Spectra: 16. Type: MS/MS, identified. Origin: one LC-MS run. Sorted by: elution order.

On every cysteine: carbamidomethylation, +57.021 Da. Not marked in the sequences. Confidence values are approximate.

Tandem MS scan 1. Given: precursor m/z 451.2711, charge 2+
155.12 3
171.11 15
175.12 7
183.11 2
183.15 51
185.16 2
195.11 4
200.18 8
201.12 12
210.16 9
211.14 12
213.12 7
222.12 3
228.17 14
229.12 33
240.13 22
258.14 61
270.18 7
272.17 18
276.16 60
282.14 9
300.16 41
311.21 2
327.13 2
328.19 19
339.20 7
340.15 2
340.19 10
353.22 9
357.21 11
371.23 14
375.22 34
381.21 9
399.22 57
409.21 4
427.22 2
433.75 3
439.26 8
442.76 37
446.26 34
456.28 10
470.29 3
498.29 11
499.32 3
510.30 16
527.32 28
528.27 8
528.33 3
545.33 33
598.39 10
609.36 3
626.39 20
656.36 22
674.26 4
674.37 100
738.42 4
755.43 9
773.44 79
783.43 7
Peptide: KVEVAVEK, probability 99%
Fragment annotation:
internal VA 171.11
a(2) 200.18
internal VE-CO 201.12
b(2)-H2O 210.16
b(2)-NH3 211.14
b(2) 228.17
internal VE 229.12
y(2)-H2O 258.14
internal VAV 270.18
y(2) 276.16
internal EVA-H2O 282.14
internal EVA 300.16
internal VEV 328.19
b(3)-H2O 339.20
b(3)-NH3 340.19
b(3) 357.21
y(3) 375.22
internal VEVA 399.22
b(4)-NH3 439.26
precursor-NH3²⁺ 442.76
y(4) 446.26
b(4) 456.28
b(5)-NH3 510.30
b(5) 527.32
y(5) 545.33
a(6) 598.39
b(6)-NH3 609.36
b(6) 626.39
y(6)-H2O 656.36
y(6) 674.37
b(7) 755.43
y(7) 773.44

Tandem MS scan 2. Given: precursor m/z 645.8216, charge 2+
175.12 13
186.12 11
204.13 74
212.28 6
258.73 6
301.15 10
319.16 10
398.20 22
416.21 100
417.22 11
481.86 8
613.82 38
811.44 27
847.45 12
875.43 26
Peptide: KGDLSNM[Oxidation]IPDGK, probability 90%
Fragment annotation:
b(2) 186.12
y(2) 204.13
b(3) 301.15
y(3) 319.16
y(4)-H2O 398.20
y(4) 416.21
precursor-CH4SO²⁺ 613.82
b(8) 875.43

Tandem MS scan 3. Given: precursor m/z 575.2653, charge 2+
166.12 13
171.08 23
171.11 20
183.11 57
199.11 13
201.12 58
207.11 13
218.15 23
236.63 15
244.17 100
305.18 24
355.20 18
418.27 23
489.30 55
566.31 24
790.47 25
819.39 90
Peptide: VACPEGYEPK, probability 90%
Fragment annotation:
b(2) 171.11
y(2) 244.17
y(3)-H2O 355.20
y(7) 819.39
Looks chimeric with: QTESTIAISAK (2+), giving y(2) 218.15, y(3) 305.18, y(4) 418.27, y(5) 489.30, y(8) 790.47

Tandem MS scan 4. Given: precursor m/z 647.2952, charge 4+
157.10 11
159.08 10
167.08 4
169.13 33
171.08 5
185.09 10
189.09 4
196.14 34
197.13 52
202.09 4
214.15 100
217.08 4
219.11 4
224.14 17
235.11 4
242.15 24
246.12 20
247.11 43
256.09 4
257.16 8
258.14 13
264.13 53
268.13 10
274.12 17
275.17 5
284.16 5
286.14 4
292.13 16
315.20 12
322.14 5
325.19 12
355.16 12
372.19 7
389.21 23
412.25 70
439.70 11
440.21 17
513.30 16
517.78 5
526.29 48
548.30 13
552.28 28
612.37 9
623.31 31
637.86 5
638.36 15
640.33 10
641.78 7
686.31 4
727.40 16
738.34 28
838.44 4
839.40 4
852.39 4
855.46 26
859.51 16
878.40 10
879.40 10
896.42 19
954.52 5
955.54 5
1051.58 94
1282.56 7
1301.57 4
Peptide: QYPSTSTTVEGHTDSVGTDAYNQK, probability 90%
Fragment annotation:
y(2)-H2O 257.16
y(2)-NH3 258.14
a(2) 264.13
y(4)-NH3²⁺ 268.13
b(2)-H2O 274.12
y(2) 275.17
internal PST 286.14
b(2) 292.13
y(3)-NH3 372.19
y(3) 389.21
y(8)-H2O²⁺ 439.70
y(4) 552.28
y(5) 623.31
b(13)-H2O²⁺ 686.31
y(6) 738.34
y(8)-H2O 878.40
y(8)-H2O 13C 879.40
y(8) 896.42
Looks chimeric with: QIPVQDVTPPAK (2+), giving b(2) 242.15, y(3) 315.20, y(4) 412.25, y(5) 513.30, y(6) 612.37, y(8) 855.46, y(9) 954.52, y(10) 1051.58

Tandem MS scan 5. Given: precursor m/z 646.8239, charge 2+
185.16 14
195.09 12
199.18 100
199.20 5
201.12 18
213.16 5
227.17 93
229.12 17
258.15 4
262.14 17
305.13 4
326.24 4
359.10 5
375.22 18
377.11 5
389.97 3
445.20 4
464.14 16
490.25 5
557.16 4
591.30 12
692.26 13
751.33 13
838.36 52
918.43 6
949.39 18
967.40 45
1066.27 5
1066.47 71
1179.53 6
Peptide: ILVESCTDIDK, probability 99%
Fragment annotation:
internal LV-CO 185.16
a(2) 199.18
internal VE-CO 201.12
internal LV 213.16
b(2) 227.17
internal VE 229.12
y(2) 262.14
b(3) 326.24
internal ESC-H2O 359.10
y(3) 375.22
internal ESC 377.11
internal SCTD 464.14
y(4) 490.25
y(5) 591.30
y(6) 751.33
y(7) 838.36
b(8) 918.43
y(8)-H2O 949.39
y(8) 967.40
y(9) 1066.47

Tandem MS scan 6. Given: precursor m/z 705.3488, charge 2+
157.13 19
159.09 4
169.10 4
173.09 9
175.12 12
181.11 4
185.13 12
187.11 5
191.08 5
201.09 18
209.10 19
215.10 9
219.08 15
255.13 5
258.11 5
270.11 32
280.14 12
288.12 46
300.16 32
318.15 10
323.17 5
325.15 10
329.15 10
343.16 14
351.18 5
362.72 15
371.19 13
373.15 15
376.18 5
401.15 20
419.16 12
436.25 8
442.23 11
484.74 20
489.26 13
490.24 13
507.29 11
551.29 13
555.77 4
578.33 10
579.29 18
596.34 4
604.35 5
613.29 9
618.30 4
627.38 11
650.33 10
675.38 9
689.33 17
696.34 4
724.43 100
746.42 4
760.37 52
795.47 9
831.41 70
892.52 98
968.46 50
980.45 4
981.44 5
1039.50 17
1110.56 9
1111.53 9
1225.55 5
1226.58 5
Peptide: ALDAAHAAAEAWGR, probability 99%
Fragment annotation:
a(2) 157.13
W immonium 159.09
y(1) 175.12
b(2) 185.13
internal DAA 258.11
internal AAH 280.14
b(3) 300.16
internal AAAE 343.16
internal AAHA 351.18
b(4) 371.19
b(5) 442.23
y(9)²⁺ 484.74
y(4) 489.26
a(6) 551.29
y(11)²⁺ 555.77
b(6) 579.29
y(12)²⁺ 613.29
y(5) 618.30
b(7) 650.33
y(6) 689.33
precursor-H2O²⁺ 696.34
y(7) 760.37
y(8) 831.41
y(9) 968.46
y(10) 1039.50
y(11) 1110.56
y(12) 1225.55

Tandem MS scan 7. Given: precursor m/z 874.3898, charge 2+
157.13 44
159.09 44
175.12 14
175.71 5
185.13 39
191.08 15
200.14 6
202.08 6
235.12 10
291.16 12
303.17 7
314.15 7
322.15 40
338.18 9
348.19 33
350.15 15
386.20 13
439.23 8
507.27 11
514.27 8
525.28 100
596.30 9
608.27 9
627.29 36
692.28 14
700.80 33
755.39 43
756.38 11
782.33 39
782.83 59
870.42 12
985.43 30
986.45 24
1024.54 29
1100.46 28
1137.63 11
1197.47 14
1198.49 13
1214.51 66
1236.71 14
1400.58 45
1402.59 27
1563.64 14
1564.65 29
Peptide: AIYWNDDDKGMTYR, probability 99%
Fragment annotation:
a(2) 157.13
W immonium 159.09
y(1) 175.12
b(2) 185.13
internal YW-CO 322.15
y(2) 338.18
b(3) 348.19
internal YW 350.15
y(3) 439.23
y(5) 627.29
y(11)-NH3²⁺ 692.28
y(11)²⁺ 700.80
y(6) 755.39
y(12)²⁺ 782.33
y(12)²⁺ 13C 782.83
y(7) 870.42
y(8) 985.43
y(9) 1100.46
y(10)-NH3 1197.47
y(10) 1214.51
y(11) 1400.58
y(12) 1563.64

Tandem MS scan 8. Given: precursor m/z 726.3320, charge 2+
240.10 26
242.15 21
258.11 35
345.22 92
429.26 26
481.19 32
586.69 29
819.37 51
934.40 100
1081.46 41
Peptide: EQLFDQCADGLR, probability 90%
Fragment annotation:
b(2)-H2O 240.10
internal QL 242.15
b(2) 258.11
y(3) 345.22
y(7) 819.37
y(8) 934.40

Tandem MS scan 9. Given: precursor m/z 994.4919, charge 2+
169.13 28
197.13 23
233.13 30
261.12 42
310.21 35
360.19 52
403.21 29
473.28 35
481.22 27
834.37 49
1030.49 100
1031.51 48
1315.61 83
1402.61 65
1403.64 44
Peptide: YPVLLSNGNPVASGSEGNGR, probability 90%
Fragment annotation:
internal PV-CO 169.13
internal PV 197.13
a(2) 233.13
b(2) 261.12
internal PVL 310.21
b(3) 360.19
y(4) 403.21
b(4) 473.28
y(9) 834.37
y(11) 1030.49

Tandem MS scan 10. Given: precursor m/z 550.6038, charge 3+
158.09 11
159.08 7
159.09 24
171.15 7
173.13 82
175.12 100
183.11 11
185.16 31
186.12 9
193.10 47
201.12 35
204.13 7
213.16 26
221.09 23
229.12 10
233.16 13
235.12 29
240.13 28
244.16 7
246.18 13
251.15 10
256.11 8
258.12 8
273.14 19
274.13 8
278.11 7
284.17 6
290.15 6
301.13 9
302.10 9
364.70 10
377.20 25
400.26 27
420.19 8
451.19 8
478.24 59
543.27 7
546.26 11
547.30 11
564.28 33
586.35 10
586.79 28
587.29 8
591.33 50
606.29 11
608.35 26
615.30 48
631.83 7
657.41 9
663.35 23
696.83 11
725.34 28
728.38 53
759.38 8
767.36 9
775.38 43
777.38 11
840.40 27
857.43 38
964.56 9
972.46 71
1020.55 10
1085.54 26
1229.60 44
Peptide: VTGYGSLDEHLTAMR, probability 99%
Fragment annotation:
y(1)-NH3 158.09
internal TG 159.08
a(2) 173.13
y(1) 175.12
b(2)-H2O 183.11
internal GY-CO 193.10
b(2) 201.12
internal GY 221.09
internal LD 229.12
b(3)-H2O 240.13
internal HL 251.15
internal GYG 278.11
y(6)²⁺ 364.70
y(3) 377.20
y(4) 478.24
y(9)²⁺ 543.27
y(5) 591.33
y(11)-H2O²⁺ 606.29
y(11)²⁺ 615.30
y(12)²⁺ 696.83
y(13)²⁺ 725.34
y(6) 728.38
y(14)-NH3²⁺ 767.36
y(7)-NH3 840.40
y(7) 857.43
y(8) 972.46
y(9) 1085.54
y(11) 1229.60

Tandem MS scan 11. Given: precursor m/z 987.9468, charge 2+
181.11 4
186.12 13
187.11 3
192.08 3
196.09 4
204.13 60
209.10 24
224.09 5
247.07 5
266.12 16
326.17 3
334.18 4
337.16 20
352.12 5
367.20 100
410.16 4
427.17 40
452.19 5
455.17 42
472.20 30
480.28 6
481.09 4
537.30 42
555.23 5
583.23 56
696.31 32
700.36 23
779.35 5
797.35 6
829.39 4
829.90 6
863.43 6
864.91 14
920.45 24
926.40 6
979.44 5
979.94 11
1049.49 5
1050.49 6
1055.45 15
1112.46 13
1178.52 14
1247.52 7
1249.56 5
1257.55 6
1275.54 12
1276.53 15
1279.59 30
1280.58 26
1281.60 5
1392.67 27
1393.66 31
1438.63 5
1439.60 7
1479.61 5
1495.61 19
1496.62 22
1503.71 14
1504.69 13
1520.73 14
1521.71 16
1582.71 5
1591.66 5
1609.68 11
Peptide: MDAHQLTEEGYYGIYGK, probability 99%
Fragment annotation:
internal AH-CO 181.11
y(2)-H2O 186.12
y(2)-NH3 187.11
y(2) 204.13
internal AH 209.10
b(2) 247.07
internal HQ 266.12
internal YGI 334.18
internal AHQ 337.16
y(3) 367.20
a(4) 427.17
internal DAHQ 452.19
b(4) 455.17
y(4) 480.28
y(5) 537.30
a(5) 555.23
b(5) 583.23
b(6) 696.31
y(6) 700.36
b(7)-H2O 779.35
b(7) 797.35
y(14)²⁺ 829.39
y(14)²⁺ 13C 829.90
y(7) 863.43
y(15)²⁺ 864.91
y(8) 920.45
b(8) 926.40
precursor-NH3²⁺ 979.44
y(9) 1049.49
y(9) 13C 1050.49
b(9) 1055.45
b(10) 1112.46
b(11) 1275.54
b(11) 13C 1276.53
y(11) 1279.59
y(12) 1392.67
y(12) 13C 1393.66
b(13) 1495.61
b(13) 13C 1496.62
y(13)-NH3 1503.71
y(13) 1520.73
b(14)-NH3 1591.66

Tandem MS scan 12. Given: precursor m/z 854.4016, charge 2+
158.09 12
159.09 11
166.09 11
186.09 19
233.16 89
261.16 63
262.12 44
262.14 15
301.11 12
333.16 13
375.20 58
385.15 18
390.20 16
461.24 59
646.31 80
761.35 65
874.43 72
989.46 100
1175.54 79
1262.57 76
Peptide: IFNASWDIDGQAQDK, probability 99%
Fragment annotation:
internal NA-CO 158.09
W immonium 159.09
internal NA 186.09
a(2) 233.16
b(2) 261.16
internal FN 262.12
y(2) 262.14
internal FNA 333.16
b(3) 375.20
y(3) 390.20
y(4) 461.24
y(6) 646.31
y(7) 761.35
y(8) 874.43
y(9) 989.46
y(10) 1175.54
y(11) 1262.57

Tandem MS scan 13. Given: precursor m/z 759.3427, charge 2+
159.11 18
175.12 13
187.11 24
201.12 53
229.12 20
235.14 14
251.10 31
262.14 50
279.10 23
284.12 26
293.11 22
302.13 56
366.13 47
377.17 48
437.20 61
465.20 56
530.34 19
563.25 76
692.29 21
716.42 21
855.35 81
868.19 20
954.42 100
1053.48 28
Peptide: VSDYVVYEWDDK, probability 99%
Fragment annotation:
a(2) 159.11
b(2) 187.11
internal DY-CO 251.10
y(2) 262.14
internal DY 279.10
b(3)-H2O 284.12
internal YE 293.11
b(3) 302.13
internal SDY 366.13
y(3) 377.17
a(4) 437.20
b(4) 465.20
y(4) 563.25
y(5) 692.29
y(6) 855.35
y(7) 954.42
y(8) 1053.48

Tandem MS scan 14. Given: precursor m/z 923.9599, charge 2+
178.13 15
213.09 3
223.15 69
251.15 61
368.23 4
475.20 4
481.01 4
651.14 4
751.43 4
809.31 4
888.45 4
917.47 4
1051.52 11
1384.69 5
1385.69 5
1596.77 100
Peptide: HLPDYAVYYNPEPLR, probability 90%
Fragment annotation:
internal PD 213.09
a(2) 223.15
b(2) 251.15
y(3)-NH3 368.23
y(7) 888.45
y(8) 1051.52
y(11) 1384.69
y(11) 13C 1385.69
y(13) 1596.77

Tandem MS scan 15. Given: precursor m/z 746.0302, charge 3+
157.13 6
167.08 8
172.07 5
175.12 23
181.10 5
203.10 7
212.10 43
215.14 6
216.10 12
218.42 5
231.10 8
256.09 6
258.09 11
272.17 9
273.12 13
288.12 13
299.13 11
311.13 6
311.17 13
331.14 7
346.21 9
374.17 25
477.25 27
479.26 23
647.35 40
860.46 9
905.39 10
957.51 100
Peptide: TNGAFDPTTMGSVPNVGLMAQK, probability 90%
Fragment annotation:
internal NG 172.07
internal TT 203.10
internal PN 212.10
b(2) 216.10
b(3)-NH3 256.09
b(3) 273.12
internal VPN 311.17
y(3) 346.21
y(4) 477.25
y(9)²⁺ 479.26
y(6) 647.35
y(8) 860.46
y(9) 957.51

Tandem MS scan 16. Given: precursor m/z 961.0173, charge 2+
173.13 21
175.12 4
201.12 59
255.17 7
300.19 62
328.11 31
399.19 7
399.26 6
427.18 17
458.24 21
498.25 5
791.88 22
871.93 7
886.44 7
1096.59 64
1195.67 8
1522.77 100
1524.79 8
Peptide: TVVVPDDVPIVSLEPGER, probability 90%
Fragment annotation:
a(2) 173.13
y(1) 175.12
b(2) 201.12
b(3) 300.19
internal PDD 328.11
b(4) 399.26
internal VPDD 427.18
y(4) 458.24
y(10) 1096.59
y(11) 1195.67
y(14) 1522.77

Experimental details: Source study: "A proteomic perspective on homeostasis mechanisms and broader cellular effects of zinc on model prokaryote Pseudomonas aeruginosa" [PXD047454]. organism=Pseudomonas aeruginosa PAO1. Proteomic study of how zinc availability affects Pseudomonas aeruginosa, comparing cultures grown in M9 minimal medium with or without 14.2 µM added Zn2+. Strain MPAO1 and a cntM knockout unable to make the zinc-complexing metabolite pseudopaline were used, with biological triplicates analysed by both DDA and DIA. Recorded for this sample: material: cells; medium: M9 minimal medium; time: 16 h (mid-log phase). Proteolytic enzyme: trypsin. Instrument of acquisition: Q Exactive.